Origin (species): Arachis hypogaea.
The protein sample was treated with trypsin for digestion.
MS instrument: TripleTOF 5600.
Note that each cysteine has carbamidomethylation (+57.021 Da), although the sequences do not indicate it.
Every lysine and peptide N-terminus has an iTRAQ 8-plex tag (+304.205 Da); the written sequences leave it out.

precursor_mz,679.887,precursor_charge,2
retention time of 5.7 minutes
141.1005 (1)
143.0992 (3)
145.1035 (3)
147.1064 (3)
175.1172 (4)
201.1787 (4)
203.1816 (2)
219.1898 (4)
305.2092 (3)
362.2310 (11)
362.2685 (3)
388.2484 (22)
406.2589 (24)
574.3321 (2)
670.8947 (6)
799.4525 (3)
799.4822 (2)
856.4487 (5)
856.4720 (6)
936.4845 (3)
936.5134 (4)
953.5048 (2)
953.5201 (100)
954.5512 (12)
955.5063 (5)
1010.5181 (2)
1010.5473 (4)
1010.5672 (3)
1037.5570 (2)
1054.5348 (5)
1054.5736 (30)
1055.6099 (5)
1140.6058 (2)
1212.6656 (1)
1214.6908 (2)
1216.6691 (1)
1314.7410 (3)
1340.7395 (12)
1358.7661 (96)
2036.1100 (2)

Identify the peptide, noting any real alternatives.
TPGPGAQSALR
Certainty: confident, 99%

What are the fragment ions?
{"y_1+ +R": 175.1172, "y_5+": 574.3321, "y_8+ +PGA": 799.4525, "y_9+ +G": 856.4720, "y_10+ +P": 953.5201, "b_1+ +T": 406.2589, "y_10-NH3+": 936.4845, "b_9-NH3+": 1054.5348, "precursor-H2O++": 670.8947, "precursor+": 1358.7661}

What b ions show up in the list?
b1.

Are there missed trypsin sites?
It has none.

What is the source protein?
40S ribosomal protein S14 (Ahy_B03g062102, A0A444ZT52), residues 139 to 149; the same sequence is also encoded elsewhere (other genes: 1).